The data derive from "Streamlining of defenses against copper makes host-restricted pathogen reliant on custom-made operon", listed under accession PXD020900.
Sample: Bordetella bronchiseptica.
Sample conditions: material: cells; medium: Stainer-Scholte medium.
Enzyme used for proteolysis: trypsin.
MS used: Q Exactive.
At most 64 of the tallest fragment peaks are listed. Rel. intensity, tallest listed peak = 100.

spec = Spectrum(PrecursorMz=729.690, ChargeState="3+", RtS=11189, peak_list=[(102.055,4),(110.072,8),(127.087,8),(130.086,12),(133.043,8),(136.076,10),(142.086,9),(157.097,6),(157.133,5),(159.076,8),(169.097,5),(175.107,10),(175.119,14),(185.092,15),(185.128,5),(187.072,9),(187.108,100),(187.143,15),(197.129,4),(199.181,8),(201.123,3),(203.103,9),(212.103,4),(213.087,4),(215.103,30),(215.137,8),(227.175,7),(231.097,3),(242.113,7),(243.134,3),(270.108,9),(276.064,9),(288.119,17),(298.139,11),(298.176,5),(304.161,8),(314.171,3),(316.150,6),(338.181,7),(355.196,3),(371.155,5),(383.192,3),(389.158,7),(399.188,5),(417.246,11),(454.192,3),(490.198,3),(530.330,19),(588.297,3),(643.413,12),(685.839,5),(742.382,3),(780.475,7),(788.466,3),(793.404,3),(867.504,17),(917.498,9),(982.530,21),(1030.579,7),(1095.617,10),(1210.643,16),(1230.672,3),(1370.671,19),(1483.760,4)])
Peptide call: DVTTGETLC[Carbamidomethyl]DIDSHILLER (0.99)
Modified residues: carbamidomethylation on C9; Molecular formula: C91H151N25O35S; Explained intensity: 79%; Backbone bonds with an ion: 14 of 18; Organism: Bordetella bronchiseptica; Order not fixed by the main ion series: D1-V2, T4-T7
Labelled peaks: immonium E at 102.055, immonium H at 110.072, immonium C(cam) at 133.043, int. TG at 159.076, int. TT-CO at 175.107, y1 at 175.119, int. TT-H2O at 185.092, int. GE at 187.072, a2 at 187.108, int. TL-CO at 187.143, int. TL-H2O at 197.129, int. IL-CO at 199.181, int. VT at 201.123, int. TT at 203.103, int. ET-H2O at 213.087, b2 at 215.103, int. TL at 215.137, int. IL at 227.175, int. ET at 231.097, int. LE at 243.134, int. TGE-H2O at 270.108, int. C[Carbamidomethyl]D at 276.064, int. TGE at 288.119, b3-H2O at 298.139, y2 at 304.161, b3 at 316.150, int. SHI at 338.181, b4-H2O at 399.188, y3 at 417.246, int. TLC[Carbamidomethyl]D at 490.198, y4 at 530.330, y5 at 643.413, y11++ at 685.839, y12++ at 742.382, y6 at 780.475, y7 at 867.504, y8 at 982.530, y9 at 1095.617, y10 at 1210.643, y11 at 1370.671, y12 at 1483.760